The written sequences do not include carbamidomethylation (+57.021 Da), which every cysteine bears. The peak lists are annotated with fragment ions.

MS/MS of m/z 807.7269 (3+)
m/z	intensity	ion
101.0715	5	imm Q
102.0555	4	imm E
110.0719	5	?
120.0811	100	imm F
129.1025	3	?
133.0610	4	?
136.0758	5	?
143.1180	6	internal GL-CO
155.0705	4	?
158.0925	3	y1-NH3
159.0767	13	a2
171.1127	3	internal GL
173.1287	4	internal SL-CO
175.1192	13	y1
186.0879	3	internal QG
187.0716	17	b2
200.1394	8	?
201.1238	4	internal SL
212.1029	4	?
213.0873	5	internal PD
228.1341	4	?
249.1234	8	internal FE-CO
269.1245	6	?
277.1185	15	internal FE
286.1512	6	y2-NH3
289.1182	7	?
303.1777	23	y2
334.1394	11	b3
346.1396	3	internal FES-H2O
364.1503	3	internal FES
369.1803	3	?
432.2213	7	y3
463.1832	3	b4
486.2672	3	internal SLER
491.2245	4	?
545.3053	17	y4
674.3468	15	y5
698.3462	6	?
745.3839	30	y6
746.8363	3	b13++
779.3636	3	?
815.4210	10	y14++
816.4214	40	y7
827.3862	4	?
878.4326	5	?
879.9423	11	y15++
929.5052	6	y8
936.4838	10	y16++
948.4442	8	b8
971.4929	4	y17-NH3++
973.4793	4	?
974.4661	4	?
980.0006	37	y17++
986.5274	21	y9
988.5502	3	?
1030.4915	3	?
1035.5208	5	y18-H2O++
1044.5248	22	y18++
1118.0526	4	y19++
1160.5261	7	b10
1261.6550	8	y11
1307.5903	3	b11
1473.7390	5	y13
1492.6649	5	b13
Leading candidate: DAFESLERPDFQGLAAELEQR
ID confidence: firm, 99%
Mods: none; Chemical formula: C105H161N29O37; Bond coverage: 18 of 20; Protein match: Uncharacterized protein (A1356_11925, A0A291IQ91); Protein positions: 281-301; Order not fixed by the main ion series: D1-A2, P9-D10

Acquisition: The sample was taken from Methylomonas sp. Sample details: strain: DH-1; material: cells; medium: nitrate mineral salts medium with 20% methane. Proteolytic enzyme: trypsin. Fragment spectra were generated by HCD and measured on Q Exactive Plus.